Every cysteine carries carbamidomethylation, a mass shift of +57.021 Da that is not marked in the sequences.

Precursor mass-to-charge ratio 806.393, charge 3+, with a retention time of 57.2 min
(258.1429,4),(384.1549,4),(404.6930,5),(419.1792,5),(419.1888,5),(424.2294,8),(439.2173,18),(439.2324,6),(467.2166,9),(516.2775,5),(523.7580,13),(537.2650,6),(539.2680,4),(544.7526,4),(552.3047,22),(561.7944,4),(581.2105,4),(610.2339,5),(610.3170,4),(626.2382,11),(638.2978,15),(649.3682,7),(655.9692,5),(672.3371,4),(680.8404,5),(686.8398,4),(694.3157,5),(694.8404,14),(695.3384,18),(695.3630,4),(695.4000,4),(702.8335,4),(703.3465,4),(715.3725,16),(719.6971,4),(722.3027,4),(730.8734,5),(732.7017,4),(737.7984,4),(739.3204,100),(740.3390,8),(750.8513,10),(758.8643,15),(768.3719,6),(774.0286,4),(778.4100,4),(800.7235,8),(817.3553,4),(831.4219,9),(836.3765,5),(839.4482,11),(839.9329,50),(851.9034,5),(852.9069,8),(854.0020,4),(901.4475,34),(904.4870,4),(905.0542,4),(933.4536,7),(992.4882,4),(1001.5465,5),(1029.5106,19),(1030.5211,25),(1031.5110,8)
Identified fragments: 439.2173 (y3 +YEK); 552.3047 (y4 +I); 715.3725 (y5 +Y); 901.4475 (y6 +W); 1029.5106 (y7 +Q); 839.9329 (y13^2+); 626.2382 (b5); 739.3204 (b6 +I); 836.3765 (b7 +P); 467.2166 (b8^2+ +P); 523.7580 (b9^2+ +L); 638.2978 (b11^2+ +N(deam)N); 694.8404 (b12^2+ +L); 758.8643 (b13^2+ +Q); 851.9034 (b14^2+ +W); 933.4536 (b15^2+ +Y); 258.1429 (y2-H2O); 831.4219 (y13-NH3^2+); 722.3027 (b6-NH3); 800.7235 (p-NH3^3+); 537.2650 (int(PPLN(deam)N)); 695.3384 (b12^2+ 13C)
ID: MDHQNIPPLN(deam)NLQWYIYEK
Confidence: low
Lower-ranked matches: MDHQNIPPLNN(deam)LQWYIYEK (low)
Neutral mass: 2416.157 Da

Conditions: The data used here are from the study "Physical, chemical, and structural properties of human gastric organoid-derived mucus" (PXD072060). Species listed for the study: Homo sapiens and Sus scrofa domesticus. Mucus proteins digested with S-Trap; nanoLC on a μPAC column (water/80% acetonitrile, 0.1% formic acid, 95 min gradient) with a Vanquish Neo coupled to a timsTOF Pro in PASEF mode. Protease: trypsin. Analysis was carried out on Bruker Daltonics timsTOF series.